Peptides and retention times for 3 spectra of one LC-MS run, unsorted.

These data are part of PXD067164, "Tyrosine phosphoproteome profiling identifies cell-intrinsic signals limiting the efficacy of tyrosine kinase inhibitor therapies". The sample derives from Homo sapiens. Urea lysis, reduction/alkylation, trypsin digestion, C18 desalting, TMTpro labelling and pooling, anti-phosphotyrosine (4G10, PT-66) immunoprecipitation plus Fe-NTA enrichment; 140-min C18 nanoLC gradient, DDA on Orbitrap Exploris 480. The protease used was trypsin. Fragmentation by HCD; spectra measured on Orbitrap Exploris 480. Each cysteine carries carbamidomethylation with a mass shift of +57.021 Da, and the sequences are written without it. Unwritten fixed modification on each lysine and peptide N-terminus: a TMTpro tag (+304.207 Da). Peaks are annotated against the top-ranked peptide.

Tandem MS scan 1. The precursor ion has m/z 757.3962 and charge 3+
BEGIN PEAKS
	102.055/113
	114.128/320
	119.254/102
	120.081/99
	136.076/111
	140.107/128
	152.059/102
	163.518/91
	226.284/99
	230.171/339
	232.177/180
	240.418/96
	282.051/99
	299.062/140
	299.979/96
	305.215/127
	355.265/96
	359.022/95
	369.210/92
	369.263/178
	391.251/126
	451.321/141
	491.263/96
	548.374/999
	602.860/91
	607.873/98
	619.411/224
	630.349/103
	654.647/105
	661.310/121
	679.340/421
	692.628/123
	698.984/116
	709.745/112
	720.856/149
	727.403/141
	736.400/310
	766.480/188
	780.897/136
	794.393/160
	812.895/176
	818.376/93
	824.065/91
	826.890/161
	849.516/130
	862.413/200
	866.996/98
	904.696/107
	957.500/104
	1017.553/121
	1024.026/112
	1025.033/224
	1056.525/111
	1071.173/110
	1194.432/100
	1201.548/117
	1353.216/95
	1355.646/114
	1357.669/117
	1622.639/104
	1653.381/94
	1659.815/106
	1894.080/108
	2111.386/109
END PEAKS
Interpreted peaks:
- y1, 451.321
- y2, 548.374
- y3, 619.411
- y4, 766.480
- b1++, 369.263
- b5, 1357.669
- b5++, 679.340
- y5-CH4SO, 849.516
- immonium F, 120.081
- immonium Y, 136.076
- intact tag, 305.215
Peptide candidates:
  KDY(ph)FDM(ox)FAPK (99%)
Recorded at 92.7 min

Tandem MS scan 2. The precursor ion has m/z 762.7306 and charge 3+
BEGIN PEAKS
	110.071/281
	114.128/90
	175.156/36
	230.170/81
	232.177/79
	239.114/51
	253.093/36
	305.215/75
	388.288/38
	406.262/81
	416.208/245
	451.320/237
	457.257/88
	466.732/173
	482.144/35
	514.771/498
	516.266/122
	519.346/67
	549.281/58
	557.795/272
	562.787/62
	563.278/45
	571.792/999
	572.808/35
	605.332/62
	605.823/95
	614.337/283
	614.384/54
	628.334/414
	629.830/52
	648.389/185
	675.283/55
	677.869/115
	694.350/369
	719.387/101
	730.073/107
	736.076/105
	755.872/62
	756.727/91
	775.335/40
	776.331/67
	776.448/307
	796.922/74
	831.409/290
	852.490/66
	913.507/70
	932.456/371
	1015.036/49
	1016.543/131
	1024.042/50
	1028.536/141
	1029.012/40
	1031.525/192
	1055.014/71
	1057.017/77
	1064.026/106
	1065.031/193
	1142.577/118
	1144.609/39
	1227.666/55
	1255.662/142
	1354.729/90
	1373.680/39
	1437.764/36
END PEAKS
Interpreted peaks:
- y1, 451.320
- y2, 694.350
- y3, 831.409
- y3++, 416.208
- y4, 932.456
- y4++, 466.732
- y5, 1031.525
- y5++, 516.266
- y6, 1144.609
- y6++, 572.808
- y7++, 629.830
- y8, 1373.680
- y9++, 755.872
- b1, 406.262
- b2, 519.346
- b3, 648.389
- b4, 776.448
- b5, 913.507
- b5++, 457.257
- b6, 1028.536
- b6++, 514.771
- b7, 1142.577
- b7++, 571.792
- b8, 1255.662
- b8++, 628.334
- b9, 1354.729
- b9++, 677.869
- b11++, 796.922
- b7-H2O++, 562.787
- b7-NH3++, 563.278
- b10-H2O, 1437.764
- b10-H2O++, 719.387
- a8, 1227.666
- precursor-H3PO4+++, 730.073
- precursor-H2O+++, 756.727
- int(TH), 239.114
- int(HD), 253.093
- int(THY(ph)), 482.144
- immonium H, 110.071
- intact tag, 305.215
Peptide candidates:
  TLEQHDNIVTHY(ph)K (99%)
Recorded at 55.5 min

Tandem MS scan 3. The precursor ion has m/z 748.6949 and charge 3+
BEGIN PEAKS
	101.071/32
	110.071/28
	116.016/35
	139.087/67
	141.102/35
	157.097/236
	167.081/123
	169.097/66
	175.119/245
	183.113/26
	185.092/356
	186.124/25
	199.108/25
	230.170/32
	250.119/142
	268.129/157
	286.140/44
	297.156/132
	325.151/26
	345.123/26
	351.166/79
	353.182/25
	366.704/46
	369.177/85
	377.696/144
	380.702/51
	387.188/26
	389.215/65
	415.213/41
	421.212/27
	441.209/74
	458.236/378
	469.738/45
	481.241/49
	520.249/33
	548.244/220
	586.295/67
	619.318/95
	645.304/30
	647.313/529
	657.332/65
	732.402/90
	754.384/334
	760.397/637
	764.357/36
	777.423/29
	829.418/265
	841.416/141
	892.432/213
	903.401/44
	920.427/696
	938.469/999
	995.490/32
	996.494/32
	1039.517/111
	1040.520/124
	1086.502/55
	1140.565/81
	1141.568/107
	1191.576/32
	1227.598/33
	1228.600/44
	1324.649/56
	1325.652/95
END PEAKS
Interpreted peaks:
- y1, 175.119
- y4, 458.236
- y5, 586.295
- y6, 657.332
- y7, 754.384
- y7++, 377.696
- y8, 841.416
- y8++, 421.212
- y9, 938.469
- y9++, 469.738
- y10, 1039.517
- y11, 1140.565
- y12, 1227.598
- y13, 1324.649
- b1, 548.244
- b2, 647.313
- b3, 760.397
- b4, 920.427
- y4-NH3, 441.209
- b6-H2O, 1086.502
- a1, 520.249
- a2, 619.318
- a3, 732.402
- a4, 892.432
- int(PA-CO), 141.102
- int(PS-CO), 157.097
- int(PS-H2O), 167.081
- int(PA), 169.097
- int(PS), 185.092
- int(TP), 199.108
- int(PST-H2O), 268.129
- int(PST), 286.140
- int(PAQ), 297.156
- int(CPS), 345.123
- int(PSPA), 353.182
- int(PSTT), 387.188
- int(PSPAQ), 481.241
- immonium Q, 101.071
- y10 isotope, 1040.520
- y11 isotope, 1141.568
- y12 isotope, 1228.600
Peptide candidates:
  Y(ph)VLCPSTTPSPAQPADR (99%)
Recorded at 67.6 min